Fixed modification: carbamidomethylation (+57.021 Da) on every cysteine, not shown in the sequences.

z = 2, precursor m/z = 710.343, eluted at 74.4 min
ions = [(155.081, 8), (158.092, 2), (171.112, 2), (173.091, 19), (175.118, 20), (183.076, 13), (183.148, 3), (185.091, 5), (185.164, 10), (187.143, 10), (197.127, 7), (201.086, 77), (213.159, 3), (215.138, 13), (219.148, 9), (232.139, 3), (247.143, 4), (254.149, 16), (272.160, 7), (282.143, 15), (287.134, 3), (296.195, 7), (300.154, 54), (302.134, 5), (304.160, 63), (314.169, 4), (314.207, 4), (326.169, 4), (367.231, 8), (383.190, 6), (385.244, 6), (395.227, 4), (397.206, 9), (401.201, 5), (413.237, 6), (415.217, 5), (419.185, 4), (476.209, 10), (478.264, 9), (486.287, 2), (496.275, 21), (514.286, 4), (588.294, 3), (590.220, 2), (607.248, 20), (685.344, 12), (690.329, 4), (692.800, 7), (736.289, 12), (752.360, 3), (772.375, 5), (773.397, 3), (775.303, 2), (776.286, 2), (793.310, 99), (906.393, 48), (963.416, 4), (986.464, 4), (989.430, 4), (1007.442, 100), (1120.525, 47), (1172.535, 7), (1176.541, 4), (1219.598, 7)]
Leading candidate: EAVITLGEMGDER (0.99)
Molecular formula: C58H98N16O23S
Intensity explained: 83%
Cleavages seen: 11 of 12
Source protein: HEAT repeat domain-containing protein (NITMOv2_1179, A0A0K2G9J4)
Protein positions: 74-86
Observed mass: 1418.671 Da
Order taken from the database: E1-A2
Ions assigned:
ion	m/z
y1-17	158.09
internal AV	171.11
a2	173.09
y1	175.12
b2-18	183.08
internal VI-28	185.16
internal IT-28	187.14
internal IT-18	197.13
b2	201.09
internal VI	213.16
internal IT	215.14
a3	272.16
b3-18	282.14
y2-17	287.13
internal VIT-18	296.20
b3	300.15
y2	304.16
internal VIT	314.21
a4	385.24
b4-18	395.23
internal TLGE	401.20
b4	413.24
y3	419.19
y4	476.21
a5	486.29
b5-18	496.28
b5	514.29
y5-17	590.22
y5	607.25
y6	736.29
y7-18	775.30
y7-17	776.29
y7	793.31
y8	906.39
y9-18	989.43
y9	1007.44
y10	1120.53
y11	1219.60

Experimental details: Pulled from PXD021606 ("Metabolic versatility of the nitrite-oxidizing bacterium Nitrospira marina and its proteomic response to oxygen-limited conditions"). Biological source: Nitrospira marina Nb-295. Recorded for this sample: strain: Nb-295; material: cells. Digestion enzyme: trypsin. Data were collected on Q Exactive.